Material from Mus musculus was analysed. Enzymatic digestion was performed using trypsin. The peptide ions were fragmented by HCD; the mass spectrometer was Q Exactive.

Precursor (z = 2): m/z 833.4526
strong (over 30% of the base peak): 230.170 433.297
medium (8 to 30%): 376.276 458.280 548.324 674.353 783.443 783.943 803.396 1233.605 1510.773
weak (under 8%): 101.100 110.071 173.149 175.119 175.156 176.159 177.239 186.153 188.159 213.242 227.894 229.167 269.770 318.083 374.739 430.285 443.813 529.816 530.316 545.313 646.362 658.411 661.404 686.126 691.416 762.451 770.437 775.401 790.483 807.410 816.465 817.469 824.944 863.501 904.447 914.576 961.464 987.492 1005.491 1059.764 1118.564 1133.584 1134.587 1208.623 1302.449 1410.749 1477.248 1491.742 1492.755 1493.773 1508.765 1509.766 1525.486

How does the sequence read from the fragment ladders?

Neutral precursor mass: 1664.891 Da, from m/z 833.4526 at charge 2+.

y fragments, read from the C-terminus, starting with one water and one proton (19.018):
y1 376.276: +357.258 = K(+229.16)
y2 433.297: +57.021 = G
y3 548.324: +115.027 = D
y4 661.404: +113.080 = L/I
y5 762.451: +101.047 = T
y6 863.501: +101.050 = T
y 1208.623: +345.122 = unidentified residues
Subtracting the last y ion from MH+: 457.27 = a gap, perhaps D + L/I, or E + V, or M + P, after taking off the terminal +229.16

b series, reading in from the N-terminus, initial value a proton (1.007):
b 458.280: +457.273 = a gap, perhaps D + L/I, or E + V, or M + P, after taking off the terminal +229.16
b 545.313: +87.033 = S
b 674.353: +129.040 = E
b 803.396: +129.043 = E
b 904.447: +101.051 = T
b 1005.491: +101.044 = T
b 1118.564: +113.073 = L/I
b 1233.605: +115.041 = D
Gap between the last b ion and the whole peptide (MH+, less water): 414.28 = a gap, perhaps G + K(+229.16)

So far the sequence reads {457.273}SEETTLDGK(tmt), with masses in place of the unread parts. I and L are not distinguished.

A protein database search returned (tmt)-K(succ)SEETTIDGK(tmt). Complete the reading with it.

(tmt)-K(succ) weighs 457.274, for the gap of 457.273.
Its calculated mass is 1664.887 Da, and the precursor gives 1664.891.

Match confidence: 90%
Annotated peaks:
  433.30 y2
  230.17 tag ion
  376.28 y1
  1233.61 b8
  548.32 y3
  458.28 b1
  803.40 b4
  674.35 b3
  824.94 p-NH3^2
  904.45 b5
  646.36 a3
  1208.62 y9
  863.50 y6
  775.40 a4
  762.45 y5
  987.49 b6-H2O
  661.40 y4
  1005.49 b6
  530.32 y3-H2O
  430.29 a1
  545.31 b2
  1118.56 b7